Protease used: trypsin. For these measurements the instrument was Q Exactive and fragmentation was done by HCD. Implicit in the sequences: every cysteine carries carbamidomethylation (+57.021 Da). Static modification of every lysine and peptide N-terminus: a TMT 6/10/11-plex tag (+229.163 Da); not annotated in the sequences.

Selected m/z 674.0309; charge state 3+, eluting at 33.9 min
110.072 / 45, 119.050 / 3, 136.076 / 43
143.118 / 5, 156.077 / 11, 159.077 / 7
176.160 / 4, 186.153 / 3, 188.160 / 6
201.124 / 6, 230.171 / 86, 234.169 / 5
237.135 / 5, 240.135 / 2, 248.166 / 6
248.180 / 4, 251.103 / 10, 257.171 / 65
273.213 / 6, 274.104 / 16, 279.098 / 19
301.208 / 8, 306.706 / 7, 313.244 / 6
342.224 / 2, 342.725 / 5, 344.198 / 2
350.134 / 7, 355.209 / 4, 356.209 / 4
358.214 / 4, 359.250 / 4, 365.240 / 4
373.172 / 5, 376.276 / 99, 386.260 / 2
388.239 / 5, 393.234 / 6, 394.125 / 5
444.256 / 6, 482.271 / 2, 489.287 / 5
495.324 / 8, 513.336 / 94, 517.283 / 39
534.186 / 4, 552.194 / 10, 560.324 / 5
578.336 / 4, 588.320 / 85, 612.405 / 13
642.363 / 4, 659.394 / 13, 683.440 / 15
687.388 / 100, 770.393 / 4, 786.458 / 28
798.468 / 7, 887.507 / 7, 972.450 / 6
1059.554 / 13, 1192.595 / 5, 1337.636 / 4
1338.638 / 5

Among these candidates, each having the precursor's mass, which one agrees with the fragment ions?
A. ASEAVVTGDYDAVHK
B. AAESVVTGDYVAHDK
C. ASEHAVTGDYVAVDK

(A)
Match counts for b and y ions: 17 for A, 8 for B and 4 for C.

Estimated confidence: 99%
Ions assigned: 376.276 [y1]; 513.336 [y2]; 257.171 [y2++]; 612.405 [y3]; 306.706 [y3++]; 683.440 [y4]; 342.224 [y4++]; 798.468 [y5]; 301.208 [b1]; 388.239 [b2]; 517.283 [b3]; 588.320 [b4]; 687.388 [b5]; 786.458 [b6]; 887.507 [b7]; 1059.554 [b9]; 1337.636 [b11]; 359.250 [y1-NH3]; 495.324 [y2-H2O]; 273.213 [a1]; 489.287 [a3]; 560.324 [a4]; 659.394 [a5]; 159.077 [internal TG]; 201.124 [internal VT]; 237.135 [internal VH]; 251.103 [internal DY-CO]; 274.104 [internal TGD]; 279.098 [internal DY]; 350.134 [internal YDA]; 373.172 [internal VTGD]; 394.125 [internal DYD]; 110.072 [imm. H]; 136.076 [imm. Y]; 230.171 [cleaved tag]; 1338.638 [b11 isotope]